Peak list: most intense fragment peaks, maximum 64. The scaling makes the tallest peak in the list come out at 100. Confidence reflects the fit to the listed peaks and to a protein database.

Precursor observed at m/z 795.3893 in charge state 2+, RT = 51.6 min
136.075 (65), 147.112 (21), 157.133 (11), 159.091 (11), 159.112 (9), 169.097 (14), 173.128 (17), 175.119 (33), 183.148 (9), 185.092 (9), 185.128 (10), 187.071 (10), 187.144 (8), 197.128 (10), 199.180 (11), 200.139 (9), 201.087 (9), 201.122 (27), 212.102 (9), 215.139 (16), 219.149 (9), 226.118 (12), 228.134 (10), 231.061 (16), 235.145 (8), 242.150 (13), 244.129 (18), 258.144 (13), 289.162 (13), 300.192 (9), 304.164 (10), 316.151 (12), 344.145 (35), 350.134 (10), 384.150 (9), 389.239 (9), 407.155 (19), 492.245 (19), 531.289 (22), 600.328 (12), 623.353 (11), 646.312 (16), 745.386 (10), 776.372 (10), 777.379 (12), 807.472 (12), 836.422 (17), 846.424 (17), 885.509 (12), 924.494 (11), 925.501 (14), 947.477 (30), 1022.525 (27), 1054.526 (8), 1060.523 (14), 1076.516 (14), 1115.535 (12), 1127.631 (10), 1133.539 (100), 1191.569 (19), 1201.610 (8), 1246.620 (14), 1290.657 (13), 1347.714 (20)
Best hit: DDLIGETTVDLENR (0.99)
Elemental formula: C65H108N18O28
Precursor error: +3.8 ppm
Explained intensity: 33%
Backbone bonds with an ion: 11 of 13
Observed mass: 1588.764 Da
Stretches of unproven order: L11-E12
Ions assigned: 175.119: y1; 231.061: b2; 289.162: y2; 316.151: a3; 344.145: b3; 531.289: y4; 646.312: y5; 745.386: y6; 846.424: y7; 947.477: y8; 1076.516: y9; 1115.535: y10-H2O; 1133.539: y10; 1246.620: y11

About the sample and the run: Conditions of this sample: organism: Meandrina meandrites; material: coral nubbin (tissue with skeleton). The proteins underwent trypsin digestion. Analysis was carried out on Orbitrap Fusion Lumos.